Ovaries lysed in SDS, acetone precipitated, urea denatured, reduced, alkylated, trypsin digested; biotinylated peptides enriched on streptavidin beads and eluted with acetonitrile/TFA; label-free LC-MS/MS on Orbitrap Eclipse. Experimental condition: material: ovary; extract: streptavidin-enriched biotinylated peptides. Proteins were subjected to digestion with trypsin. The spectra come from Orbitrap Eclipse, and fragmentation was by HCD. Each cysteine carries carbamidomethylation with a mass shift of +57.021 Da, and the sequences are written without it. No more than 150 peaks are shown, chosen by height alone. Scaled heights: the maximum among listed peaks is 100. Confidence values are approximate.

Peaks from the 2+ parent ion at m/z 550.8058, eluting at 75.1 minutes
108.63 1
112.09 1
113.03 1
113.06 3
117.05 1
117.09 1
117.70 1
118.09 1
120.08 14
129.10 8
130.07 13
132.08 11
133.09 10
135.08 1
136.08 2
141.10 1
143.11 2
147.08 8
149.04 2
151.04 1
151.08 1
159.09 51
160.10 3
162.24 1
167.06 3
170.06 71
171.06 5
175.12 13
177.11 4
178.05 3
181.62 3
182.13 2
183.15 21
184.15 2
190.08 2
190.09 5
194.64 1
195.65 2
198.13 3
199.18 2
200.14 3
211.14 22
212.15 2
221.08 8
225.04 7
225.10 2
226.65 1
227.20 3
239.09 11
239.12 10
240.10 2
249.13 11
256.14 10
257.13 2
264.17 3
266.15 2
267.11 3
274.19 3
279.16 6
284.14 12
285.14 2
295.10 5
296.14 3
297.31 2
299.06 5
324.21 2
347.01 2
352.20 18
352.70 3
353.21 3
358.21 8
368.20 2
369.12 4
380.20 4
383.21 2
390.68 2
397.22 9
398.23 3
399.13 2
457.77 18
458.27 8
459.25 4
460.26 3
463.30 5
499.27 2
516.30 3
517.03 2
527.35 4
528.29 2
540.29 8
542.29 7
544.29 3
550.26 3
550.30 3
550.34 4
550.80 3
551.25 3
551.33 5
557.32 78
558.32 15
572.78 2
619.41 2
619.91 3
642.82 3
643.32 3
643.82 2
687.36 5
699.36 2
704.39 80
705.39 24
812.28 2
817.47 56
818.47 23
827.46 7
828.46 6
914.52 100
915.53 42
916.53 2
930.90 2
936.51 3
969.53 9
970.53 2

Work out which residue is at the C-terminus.
It is arginine (R).

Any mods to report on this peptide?
None.

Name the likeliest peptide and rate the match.
1) WPLFPWVR, probability 0.99

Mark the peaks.
R-NH3 immonium 112.09
F immonium 120.08
W immonium 159.09
W immonium isotope 160.10
y1 175.12
PL-CO internal 183.15
PL-CO internal isotope 184.15
PL internal 211.14
PL internal isotope 212.15
a2 256.14
y2 274.19
y4^2 279.16
b2 284.14
b2 isotope 285.14
y5^2 352.70
PLF internal 358.21
PWV internal 383.21
b3 397.22
b3 isotope 398.23
y7^2 457.77
y7^2 isotope 458.27
y3 460.26
a4 516.30
y4-NH3 540.29
p-NH3^2 542.29
b4 544.29
p^2 550.80
y4 557.32
y4 isotope 558.32
y5-NH3 687.36
y5 704.39
y5 isotope 705.39
y6 817.47
y6 isotope 818.47
y7 914.52
y7 isotope 915.53
y7 2nd isotope 916.53

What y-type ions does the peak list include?
y1, y2, y3, y4, y5, y6 and y7.

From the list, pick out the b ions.
b2, b3 and b4.

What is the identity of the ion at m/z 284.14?
m/z 284.14 is identified as b2, representing the first 2 residues (WP), charge 1+.

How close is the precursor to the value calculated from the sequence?
The expected m/z is 550.8056, making the error +0.3 ppm.